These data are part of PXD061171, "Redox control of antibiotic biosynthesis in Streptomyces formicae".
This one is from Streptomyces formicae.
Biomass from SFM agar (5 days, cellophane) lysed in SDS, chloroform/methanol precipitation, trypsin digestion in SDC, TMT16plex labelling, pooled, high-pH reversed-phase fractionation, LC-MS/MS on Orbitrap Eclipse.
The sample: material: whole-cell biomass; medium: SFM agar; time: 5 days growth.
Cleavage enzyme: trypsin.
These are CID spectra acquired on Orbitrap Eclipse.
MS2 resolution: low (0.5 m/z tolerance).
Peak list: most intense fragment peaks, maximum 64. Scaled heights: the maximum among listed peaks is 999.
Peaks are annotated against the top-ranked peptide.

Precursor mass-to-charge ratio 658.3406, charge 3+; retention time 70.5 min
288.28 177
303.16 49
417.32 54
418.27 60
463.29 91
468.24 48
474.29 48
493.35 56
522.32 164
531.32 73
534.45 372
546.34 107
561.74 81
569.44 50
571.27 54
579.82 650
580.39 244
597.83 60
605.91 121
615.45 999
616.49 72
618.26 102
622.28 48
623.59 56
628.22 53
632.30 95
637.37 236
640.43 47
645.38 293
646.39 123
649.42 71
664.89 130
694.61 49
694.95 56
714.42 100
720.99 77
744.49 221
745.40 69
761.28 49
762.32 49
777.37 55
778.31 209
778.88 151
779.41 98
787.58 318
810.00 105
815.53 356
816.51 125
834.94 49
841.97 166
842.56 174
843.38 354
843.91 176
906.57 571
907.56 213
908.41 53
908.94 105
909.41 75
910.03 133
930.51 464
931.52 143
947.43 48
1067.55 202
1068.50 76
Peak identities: 288.28 is y2, 417.32 is y3, 468.24 is b1, 522.32 is b5^2, 534.45 is y9^2, 546.34 is y4, 579.82 is b6^2, 615.45 is b2 or b7^2, 645.38 is y5, 646.39 is y5 iso1, 664.89 is b8^2, 714.42 is b9^2, 744.49 is y6, 745.40 is y6 iso1, 778.88 is b10^2, 815.53 is y7, 816.51 is y7 iso1, 843.38 is b11^2, 906.57 is b4, 907.56 is b4 iso1, 930.51 is y8, 931.52 is y8 iso1, 1067.55 is y9, 1068.50 is y9 iso1
Possible peptides:
- [TMTpro]-YFYQHDAVVEELR, almost certain, 99%
Chemical formula: C85[13C]7H134N20[15N]2O26 | Monoisotopic mass: 1972.0015 Da | Precursor mass error: -0.8 ppm | Backbone bonds with an ion: 9 of 12 | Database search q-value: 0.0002 | Protein: 6-phospho-beta-glucosidase (KY5_2803, A0A291Q7X4) | Measured neutral mass: 1972.000 Da | Residues whose order the peaks leave open: F2-Q4, L12-R13